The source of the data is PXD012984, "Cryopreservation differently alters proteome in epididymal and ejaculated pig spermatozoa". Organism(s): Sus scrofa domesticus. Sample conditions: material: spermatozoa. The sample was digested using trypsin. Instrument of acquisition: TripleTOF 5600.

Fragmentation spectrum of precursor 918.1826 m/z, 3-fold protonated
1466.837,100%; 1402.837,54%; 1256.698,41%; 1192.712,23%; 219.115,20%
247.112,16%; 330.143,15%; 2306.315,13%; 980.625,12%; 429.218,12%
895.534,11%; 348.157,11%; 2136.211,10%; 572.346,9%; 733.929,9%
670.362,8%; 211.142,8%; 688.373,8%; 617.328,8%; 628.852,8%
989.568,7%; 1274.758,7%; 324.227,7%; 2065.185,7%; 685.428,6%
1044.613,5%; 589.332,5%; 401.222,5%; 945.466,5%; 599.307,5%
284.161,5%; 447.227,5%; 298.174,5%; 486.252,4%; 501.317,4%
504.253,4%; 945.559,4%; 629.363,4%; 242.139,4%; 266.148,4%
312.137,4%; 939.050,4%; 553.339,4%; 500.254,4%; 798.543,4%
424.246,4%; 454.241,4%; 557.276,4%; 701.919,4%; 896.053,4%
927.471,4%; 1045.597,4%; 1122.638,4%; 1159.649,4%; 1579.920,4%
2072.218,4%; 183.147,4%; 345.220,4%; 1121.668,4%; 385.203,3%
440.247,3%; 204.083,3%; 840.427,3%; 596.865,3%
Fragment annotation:
int(PI)	211.142
a2	219.115
b2	247.112
b3-64	284.161
int(SPI)	298.174
int(PIL)	324.227
b3-18	330.143
y3	345.220
b3	348.157
b4-18	429.218
b5-64	440.247
b4	447.227
y4	501.317
b5	504.253
y5	572.346
b6	617.328
y11^2+	628.852
b7-18	670.362
y6	685.428
b7	688.373
y13^2+	733.929
y16^2+	895.534
y17^2+	939.050
b10-18	945.466
y8	945.559
y9-64	980.625
y18^2+	989.568
y9	1044.613
y10	1159.649
y11-64	1192.712
y11	1256.698
y13-64	1402.837
y13	1466.837
y14	1579.920
y19	2065.185
y20-64	2072.218
y20	2136.211
y22	2306.315
Matches:
1. M[Oxidation]VTVGIASTSPILPLPDVM[Oxidation]LLARPTK (99%)
Modifications: oxidation on M1 and oxidation on M19
Explained intensity: 82%
Bond coverage: 19 of 25
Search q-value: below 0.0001
Precursor neutral mass: 2751.526 Da
Residues whose order the peaks leave open: M1-V2, P11-I12, P14-L15, M19-L20, P24-K26